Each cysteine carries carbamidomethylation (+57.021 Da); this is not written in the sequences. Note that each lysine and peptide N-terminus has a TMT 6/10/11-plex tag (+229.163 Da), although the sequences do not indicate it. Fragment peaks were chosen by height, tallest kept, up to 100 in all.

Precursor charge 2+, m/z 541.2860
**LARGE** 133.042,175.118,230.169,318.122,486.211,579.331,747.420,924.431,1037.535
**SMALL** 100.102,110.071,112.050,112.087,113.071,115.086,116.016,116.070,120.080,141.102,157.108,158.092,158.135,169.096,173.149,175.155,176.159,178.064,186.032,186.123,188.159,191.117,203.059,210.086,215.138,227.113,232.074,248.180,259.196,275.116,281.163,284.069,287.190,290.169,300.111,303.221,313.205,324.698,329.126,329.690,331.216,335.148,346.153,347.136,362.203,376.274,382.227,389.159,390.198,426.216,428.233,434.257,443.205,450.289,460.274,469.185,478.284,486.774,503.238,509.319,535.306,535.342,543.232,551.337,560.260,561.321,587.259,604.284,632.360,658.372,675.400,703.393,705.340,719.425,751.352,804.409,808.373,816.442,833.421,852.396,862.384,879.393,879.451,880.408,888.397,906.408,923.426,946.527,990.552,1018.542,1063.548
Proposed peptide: TFTPACR
Match confidence: 99%
Not ruled out: none
Modified residues: only the fixed ones
Precursor mass error: -1.3 ppm
Explained intensity: 52%
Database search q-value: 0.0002
Neutral mass: 1080.557 Da
Residues whose order the peaks leave open: P4-A5
Peak assignments:
175.118: y1
335.148: y2
503.238: y4
604.284: y5
751.352: y6
331.216: b1
478.284: b2
579.331: b3
747.420: b5
157.108: y1-H2O
158.092: y1-NH3
318.122: y2-NH3
389.159: y3-NH3
486.211: y4-NH3
587.259: y5-NH3
460.274: b2-H2O
561.321: b3-H2O
658.372: b4-H2O
303.221: a1
450.289: a2
551.337: a3
719.425: a5
329.126: int. PAC
112.087: R-NH3 immonium
120.080: F immonium
133.042: C(cam) immonium
230.169: whole tag

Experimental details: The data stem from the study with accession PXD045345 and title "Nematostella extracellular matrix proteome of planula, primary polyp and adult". Sample: Nematostella vectensis. The proteins had been digested by trypsin. Data acquired on Q Exactive.